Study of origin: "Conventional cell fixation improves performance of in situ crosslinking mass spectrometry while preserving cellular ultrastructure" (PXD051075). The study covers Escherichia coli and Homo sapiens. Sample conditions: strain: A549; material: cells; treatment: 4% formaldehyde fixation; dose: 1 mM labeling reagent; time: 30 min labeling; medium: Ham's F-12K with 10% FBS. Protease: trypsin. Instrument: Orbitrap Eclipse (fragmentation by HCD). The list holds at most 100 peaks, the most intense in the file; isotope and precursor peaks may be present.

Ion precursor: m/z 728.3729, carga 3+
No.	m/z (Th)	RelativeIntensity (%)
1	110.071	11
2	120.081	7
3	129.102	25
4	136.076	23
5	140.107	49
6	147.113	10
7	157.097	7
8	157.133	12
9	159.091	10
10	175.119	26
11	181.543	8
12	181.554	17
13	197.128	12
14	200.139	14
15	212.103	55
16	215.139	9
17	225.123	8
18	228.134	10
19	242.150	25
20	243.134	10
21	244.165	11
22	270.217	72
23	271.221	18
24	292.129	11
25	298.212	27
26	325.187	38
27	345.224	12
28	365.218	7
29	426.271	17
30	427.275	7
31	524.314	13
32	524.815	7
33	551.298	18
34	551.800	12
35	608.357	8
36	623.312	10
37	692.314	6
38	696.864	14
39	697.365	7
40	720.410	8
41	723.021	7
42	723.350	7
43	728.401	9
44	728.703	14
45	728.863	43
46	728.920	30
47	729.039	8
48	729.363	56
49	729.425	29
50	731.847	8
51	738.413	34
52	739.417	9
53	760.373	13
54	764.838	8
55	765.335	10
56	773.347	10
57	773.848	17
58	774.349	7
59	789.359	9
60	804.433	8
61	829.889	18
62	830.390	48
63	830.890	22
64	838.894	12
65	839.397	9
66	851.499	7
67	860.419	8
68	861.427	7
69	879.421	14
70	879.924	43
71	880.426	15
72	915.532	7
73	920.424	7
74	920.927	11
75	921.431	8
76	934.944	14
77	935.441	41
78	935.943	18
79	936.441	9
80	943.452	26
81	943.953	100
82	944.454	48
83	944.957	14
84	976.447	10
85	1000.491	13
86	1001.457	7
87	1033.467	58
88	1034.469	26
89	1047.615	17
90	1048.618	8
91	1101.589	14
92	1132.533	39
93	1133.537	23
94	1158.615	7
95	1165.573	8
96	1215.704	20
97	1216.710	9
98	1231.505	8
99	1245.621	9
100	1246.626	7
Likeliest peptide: K[Propionyl]IQVLQQQADDAEERAER, 0.40; else anything else, 0.60
Observed mass: 2182.097 Da
Fragment assignments: 157.133 [a1] | 175.119 [y1] | 270.217 [a2] | 271.221 [a2 iso1] | 298.212 [b2] | 426.271 [b3] | 427.275 [b3 iso1] | 764.838 [y13-NH3++] | 765.335 [y13-NH3++ iso1] | 773.347 [y13++] | 773.848 [y13++ iso1] | 774.349 [y13++ iso2] | 829.889 [y14++] | 860.419 [y7] | 861.427 [y7 iso1] | 879.421 [y15++] | 934.944 [y16-NH3++] | 943.452 [y16++]